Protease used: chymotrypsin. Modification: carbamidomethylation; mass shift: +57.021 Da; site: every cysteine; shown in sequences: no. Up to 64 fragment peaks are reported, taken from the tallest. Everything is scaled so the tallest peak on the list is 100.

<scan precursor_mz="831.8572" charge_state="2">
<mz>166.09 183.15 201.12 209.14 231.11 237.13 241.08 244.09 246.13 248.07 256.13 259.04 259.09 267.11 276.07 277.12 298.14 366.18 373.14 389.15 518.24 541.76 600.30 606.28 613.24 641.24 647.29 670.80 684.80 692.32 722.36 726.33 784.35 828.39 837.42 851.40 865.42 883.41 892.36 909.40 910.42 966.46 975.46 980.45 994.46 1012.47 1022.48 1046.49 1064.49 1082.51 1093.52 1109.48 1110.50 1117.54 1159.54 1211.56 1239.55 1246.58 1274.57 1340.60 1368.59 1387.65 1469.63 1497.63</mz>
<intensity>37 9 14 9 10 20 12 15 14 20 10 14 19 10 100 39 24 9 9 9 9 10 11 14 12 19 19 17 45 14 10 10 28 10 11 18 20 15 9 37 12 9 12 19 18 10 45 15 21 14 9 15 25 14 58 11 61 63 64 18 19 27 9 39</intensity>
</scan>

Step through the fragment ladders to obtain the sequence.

With m/z 831.8572 and charge 2+, the precursor has a neutral mass of 1661.700 Da.

y ladder (C-terminus first), start = water + proton (19.018):
y1 166.09: +147.07 = F
y 909.40: +743.31 = a gap, not read here
y 1022.48: +113.08 = L/I
y 1159.54: +137.06 = H
y 1274.57: +115.03 = D
y 1387.65: +113.08 = L/I
End of the y ladder to MH+: 275.06 = a gap that fits C(+57.02) + D (order open)

b series, N-terminal end first, starting from the mass of a proton (1.007):
b2 276.07: +275.06 = a gap that fits C(+57.02) + D (order open)
b3 389.15: +113.08 = L/I
b5 641.24: +252.09 = a gap that fits D + H (order open)
b7 910.42: +269.18 = a gap that fits L/I + R (order open)
b9 1110.50: +200.08 = a gap that fits A + E (order open)
b10 1239.55: +129.05 = E
b11 1368.59: +129.04 = E
b12 1497.63: +129.04 = E
What is left from the last b ion to MH+ less water: 147.07 = F

Joining the ladders at b 910.42 and y 909.40: 156.11 = R

That gives [gap 275.06]LDHLR[gap 200.08]EEEF; these steps do not settle the rest. Each L may be isoleucine.

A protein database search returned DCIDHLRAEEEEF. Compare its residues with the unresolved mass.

DC[Carbamidomethyl] weighs 275.058, for the gap of 275.06.
AE weighs 200.080, for the gap of 200.08.
Peptide mass: 1661.699 Da (calculated).

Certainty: secure
Peak annotations: y1 166.09; internal EE-H2O 241.08; a2 248.07; internal EE 259.09; b2 276.07; y2-H2O 277.12; internal IDH 366.18; b3 389.15; a5 613.24; b5 641.24; b11²⁺ 684.80; y7-NH3 892.36; y7 909.40; b7 910.42; y8 1022.48; a9 1082.51; b9 1110.50; y9 1159.54; a10 1211.56; b10 1239.55; y10 1274.57; a11 1340.60; b11 1368.59; y11 1387.65; a12 1469.63; b12 1497.63